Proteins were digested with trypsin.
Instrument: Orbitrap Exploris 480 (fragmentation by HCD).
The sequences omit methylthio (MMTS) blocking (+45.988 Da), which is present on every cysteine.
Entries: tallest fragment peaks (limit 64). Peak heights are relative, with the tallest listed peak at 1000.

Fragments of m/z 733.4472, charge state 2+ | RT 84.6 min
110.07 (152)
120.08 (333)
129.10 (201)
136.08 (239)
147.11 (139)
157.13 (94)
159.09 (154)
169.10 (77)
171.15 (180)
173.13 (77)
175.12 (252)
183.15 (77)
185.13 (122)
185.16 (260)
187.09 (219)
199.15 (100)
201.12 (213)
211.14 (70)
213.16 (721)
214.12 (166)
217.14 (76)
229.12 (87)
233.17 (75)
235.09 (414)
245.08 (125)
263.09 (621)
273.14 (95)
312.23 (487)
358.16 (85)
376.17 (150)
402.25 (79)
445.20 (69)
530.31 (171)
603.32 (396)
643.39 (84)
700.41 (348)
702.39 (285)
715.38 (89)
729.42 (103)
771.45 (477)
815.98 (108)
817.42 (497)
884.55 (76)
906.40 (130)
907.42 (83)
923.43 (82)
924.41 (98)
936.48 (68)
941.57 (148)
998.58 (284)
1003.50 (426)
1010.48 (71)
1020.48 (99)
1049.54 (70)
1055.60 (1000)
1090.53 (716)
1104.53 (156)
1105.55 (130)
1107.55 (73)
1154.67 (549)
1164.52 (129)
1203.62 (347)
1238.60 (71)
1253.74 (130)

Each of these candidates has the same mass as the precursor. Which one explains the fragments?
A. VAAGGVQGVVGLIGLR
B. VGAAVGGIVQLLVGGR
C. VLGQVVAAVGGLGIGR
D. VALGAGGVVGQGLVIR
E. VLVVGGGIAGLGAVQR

E fits best. b and y ions that find a matching peak: 1 for A, 1 for B, 4 for C, 1 for D and 13 for E.

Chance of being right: 99%
Peak annotations: {"y12": 1055.60, "b2": 213.16, "y13": 1154.67, "b3": 312.23, "y8": 771.45, "y7": 700.41, "y11": 998.58, "a2": 185.16, "y1": 175.12, "y5": 530.31, "int VGG": 214.12, "y10": 941.57, "y14": 1253.74, "y6": 643.39, "y3": 402.25}